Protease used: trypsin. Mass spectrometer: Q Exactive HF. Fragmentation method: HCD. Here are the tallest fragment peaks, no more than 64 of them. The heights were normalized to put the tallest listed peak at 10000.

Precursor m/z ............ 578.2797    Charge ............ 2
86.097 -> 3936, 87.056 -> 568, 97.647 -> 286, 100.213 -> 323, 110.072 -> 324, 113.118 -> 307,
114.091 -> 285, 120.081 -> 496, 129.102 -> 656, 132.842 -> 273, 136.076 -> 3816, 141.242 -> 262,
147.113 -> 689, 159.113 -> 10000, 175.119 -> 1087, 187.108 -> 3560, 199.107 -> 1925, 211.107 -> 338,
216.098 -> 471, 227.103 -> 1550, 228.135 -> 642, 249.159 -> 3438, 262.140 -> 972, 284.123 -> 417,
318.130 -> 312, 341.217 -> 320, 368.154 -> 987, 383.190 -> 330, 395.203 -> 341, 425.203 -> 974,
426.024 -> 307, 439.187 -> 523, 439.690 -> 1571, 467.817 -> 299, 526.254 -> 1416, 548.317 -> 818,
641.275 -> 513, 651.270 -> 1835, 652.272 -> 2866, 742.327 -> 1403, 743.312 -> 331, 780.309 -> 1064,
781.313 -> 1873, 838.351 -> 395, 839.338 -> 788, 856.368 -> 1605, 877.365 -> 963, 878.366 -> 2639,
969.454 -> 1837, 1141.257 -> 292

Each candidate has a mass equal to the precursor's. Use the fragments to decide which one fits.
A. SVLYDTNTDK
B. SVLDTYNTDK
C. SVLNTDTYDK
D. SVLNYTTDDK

SVLNTDTYDK (C).

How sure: near certain, 99%
Explained peaks:
- immonium L/I, 86.097
- immonium N, 87.056
- y1-H2O, 129.102
- immonium Y, 136.076
- y1, 147.113
- a2, 159.113
- b2, 187.108
- int(NT), 216.098
- int(LN), 228.135
- y2, 262.140
- int(TDT), 318.130
- y3, 425.203
- y4, 526.254
- y5, 641.275
- y6, 742.327
- y7-H2O, 838.351
- y7-NH3, 839.338
- y7, 856.368
- y8, 969.454